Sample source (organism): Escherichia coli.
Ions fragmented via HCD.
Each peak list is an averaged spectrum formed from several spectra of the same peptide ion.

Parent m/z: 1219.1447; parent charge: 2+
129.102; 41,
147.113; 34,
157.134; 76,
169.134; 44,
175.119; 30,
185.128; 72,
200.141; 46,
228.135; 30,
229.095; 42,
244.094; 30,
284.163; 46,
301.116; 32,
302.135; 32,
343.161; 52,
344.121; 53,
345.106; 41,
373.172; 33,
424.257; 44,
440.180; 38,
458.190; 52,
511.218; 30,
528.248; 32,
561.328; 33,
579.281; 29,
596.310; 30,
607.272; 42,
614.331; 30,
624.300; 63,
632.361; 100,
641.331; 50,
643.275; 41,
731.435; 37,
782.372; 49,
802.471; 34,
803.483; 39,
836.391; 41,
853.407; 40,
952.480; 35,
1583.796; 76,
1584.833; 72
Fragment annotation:
147.113: y1 +K
561.328: y5
632.361: y6 +A
731.435: y7 +V
802.471: y8 +A
1584.833: y15
185.128: b2 +AL
641.331: b6
129.102: y1-H2O
624.300: b6-NH3
157.134: a2
301.116: internal NDA
302.135: internal TAE
343.161: internal LDN
344.121: internal DNN
373.172: internal ATAE
424.257: internal NIVP
Assignment: ALLDNNIVPVIN[Deamidated]ENDAVATAEIK
Conf.: 45%
Competing matches: ALLDNNIVPVINEN[Deamidated]DAVATAEIK (confidence 40%)
Protein match: Glutamate 5-kinase (proB, P0A7B5)